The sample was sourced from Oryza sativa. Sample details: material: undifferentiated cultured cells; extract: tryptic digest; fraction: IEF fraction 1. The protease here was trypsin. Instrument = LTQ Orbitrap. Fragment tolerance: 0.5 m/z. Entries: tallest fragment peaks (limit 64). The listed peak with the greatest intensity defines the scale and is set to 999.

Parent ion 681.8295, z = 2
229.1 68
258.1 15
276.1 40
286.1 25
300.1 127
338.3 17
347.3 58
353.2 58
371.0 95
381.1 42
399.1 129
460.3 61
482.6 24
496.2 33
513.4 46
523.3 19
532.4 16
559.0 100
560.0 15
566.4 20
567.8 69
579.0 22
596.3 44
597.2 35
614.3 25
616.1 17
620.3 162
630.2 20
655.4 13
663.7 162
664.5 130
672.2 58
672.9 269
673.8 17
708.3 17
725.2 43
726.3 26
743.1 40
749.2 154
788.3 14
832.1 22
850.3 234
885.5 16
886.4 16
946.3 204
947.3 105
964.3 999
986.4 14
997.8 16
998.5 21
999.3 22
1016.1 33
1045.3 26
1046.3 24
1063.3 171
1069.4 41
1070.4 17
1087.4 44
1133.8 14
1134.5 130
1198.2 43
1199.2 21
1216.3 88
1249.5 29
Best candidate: LDAVNTEC[Carbamidomethyl]LAEK
Certainty: secure, 99%
Next best: n/a
Modified residues: carbamidomethylation on C8
Molecular formula: C56H95N15O22S
Theoretical neutral mass: 1361.6497 Da
Precursor error: -3.8 ppm
Backbone bonds with an ion: 11 of 11
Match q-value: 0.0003
Protein match: Os07g0661700 protein (P0453E03.109, A3BN37)
Position in protein: 59-70
Organism: Oryza sativa
Precursor neutral mass: 1361.644 Da
Interpreted peaks: 229.1 (b2) | 276.1 (y2) | 300.1 (b3) | 347.3 (y3) | 371.0 (a4) | 381.1 (b4-H2O) | 399.1 (b4) | 460.3 (y4) | 482.6 (y8²⁺) | 496.2 (b5-NH3) | 513.4 (b5) | 559.0 (y10-H2O²⁺) | 567.8 (y10²⁺) | 596.3 (b6-H2O) | 614.3 (b6) | 620.3 (y5) | 672.9 (parent-H2O²⁺) | 725.2 (b7-H2O) | 743.1 (b7) | 749.2 (y6) | 850.3 (y7) | 946.3 (y8-H2O) | 947.3 (y8-H2O iso1) | 964.3 (y8) | 998.5 (b9-H2O) | 999.3 (b9-NH3) | 1045.3 (y9-H2O) | 1063.3 (y9) | 1069.4 (b10-H2O) | 1087.4 (b10) | 1134.5 (y10) | 1216.3 (b11) | 1249.5 (y11)